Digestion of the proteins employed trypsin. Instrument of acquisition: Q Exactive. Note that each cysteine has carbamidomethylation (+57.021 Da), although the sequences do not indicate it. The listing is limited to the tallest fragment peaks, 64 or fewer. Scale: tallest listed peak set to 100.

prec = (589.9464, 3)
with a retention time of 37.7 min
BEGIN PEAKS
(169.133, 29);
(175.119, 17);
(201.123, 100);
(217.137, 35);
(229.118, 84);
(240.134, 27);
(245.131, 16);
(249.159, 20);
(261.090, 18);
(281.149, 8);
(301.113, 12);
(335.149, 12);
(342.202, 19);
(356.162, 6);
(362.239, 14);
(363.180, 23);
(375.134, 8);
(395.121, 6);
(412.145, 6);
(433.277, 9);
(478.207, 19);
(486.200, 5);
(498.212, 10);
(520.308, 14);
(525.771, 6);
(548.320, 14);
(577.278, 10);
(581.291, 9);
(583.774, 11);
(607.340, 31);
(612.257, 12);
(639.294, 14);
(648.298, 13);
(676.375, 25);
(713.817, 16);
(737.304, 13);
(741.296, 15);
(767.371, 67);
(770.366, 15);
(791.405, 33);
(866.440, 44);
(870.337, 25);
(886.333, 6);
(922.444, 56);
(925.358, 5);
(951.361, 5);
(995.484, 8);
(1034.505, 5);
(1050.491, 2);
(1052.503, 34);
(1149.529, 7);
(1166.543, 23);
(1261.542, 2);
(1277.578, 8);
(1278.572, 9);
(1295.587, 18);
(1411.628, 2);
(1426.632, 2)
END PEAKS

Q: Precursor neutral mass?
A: The neutral mass is 1766.817 Da, from (m/z − 1.00728) × 3.

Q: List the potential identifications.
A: VELMENGEVCSSASKK (prob. 99%)

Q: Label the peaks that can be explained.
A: 201.123 a2; 217.137 int LM-CO; 229.118 b2; 245.131 int LM; 261.090 int ME; 301.113 int ENG; 342.202 b3; 362.239 y3; 375.134 int MEN; 433.277 y4; 520.308 y5; 583.774 y11 2+; 607.340 y6; 639.294 y12-H2O 2+; 648.298 y12 2+; 713.817 y13 2+; 767.371 y7; 770.366 y14 2+; 866.440 y8; 995.484 y9; 1052.503 y10; 1149.529 y11-NH3; 1166.543 y11; 1277.578 y12-H2O; 1278.572 y12-NH3; 1295.587 y12; 1426.632 y13

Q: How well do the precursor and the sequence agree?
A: The computed m/z is 589.9466; the error is therefore -0.3 ppm.